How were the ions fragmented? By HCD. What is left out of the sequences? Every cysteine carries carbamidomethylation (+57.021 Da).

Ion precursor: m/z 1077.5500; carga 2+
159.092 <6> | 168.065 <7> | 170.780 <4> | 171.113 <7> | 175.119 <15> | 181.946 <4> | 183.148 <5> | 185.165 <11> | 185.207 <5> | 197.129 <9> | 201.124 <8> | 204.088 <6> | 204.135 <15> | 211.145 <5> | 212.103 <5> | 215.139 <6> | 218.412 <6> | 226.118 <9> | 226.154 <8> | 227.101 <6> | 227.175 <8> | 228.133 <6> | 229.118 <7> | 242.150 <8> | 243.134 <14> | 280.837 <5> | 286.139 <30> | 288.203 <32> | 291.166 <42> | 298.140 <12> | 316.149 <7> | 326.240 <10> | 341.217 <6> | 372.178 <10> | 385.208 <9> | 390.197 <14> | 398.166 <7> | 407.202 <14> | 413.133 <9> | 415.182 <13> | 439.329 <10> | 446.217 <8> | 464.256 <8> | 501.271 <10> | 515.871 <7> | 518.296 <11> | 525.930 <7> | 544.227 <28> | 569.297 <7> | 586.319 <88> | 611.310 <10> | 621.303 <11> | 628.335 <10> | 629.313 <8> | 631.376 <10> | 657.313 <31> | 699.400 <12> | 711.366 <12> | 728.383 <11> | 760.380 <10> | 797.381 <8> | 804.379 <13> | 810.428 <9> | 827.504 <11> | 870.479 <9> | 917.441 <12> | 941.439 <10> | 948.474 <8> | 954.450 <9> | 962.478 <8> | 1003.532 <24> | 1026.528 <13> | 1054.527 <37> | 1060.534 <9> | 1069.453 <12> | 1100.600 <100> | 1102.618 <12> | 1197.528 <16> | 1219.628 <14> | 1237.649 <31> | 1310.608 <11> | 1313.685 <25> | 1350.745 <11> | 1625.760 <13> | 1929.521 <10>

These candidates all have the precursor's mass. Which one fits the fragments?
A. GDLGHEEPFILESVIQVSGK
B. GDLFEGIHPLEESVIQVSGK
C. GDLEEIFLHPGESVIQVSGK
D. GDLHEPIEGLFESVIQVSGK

Option C, GDLEEIFLHPGESVIQVSGK. Counting the matched b and y ions gives 5 for A, 5 for B, 15 for C and 5 for D.

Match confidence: probable, 90%
Peak labels:
ion	m/z
y(2)	204.135
y(3)	291.166
y(5)	518.296
y(6)	631.376
y(10)	1003.532
y(11)	1100.600
y(12)	1237.649
y(13)	1350.745
y(16)++	870.479
b(3)	286.139
b(4)	415.182
b(5)	544.227
b(6)	657.313
b(7)	804.379
b(9)	1054.527
y(5)-NH3	501.271
y(12)-H2O	1219.628
a(6)	629.313
a(9)	1026.528
internal ESV-H2O	298.140
internal ESV	316.149
internal VIQ	341.217
internal LEE	372.178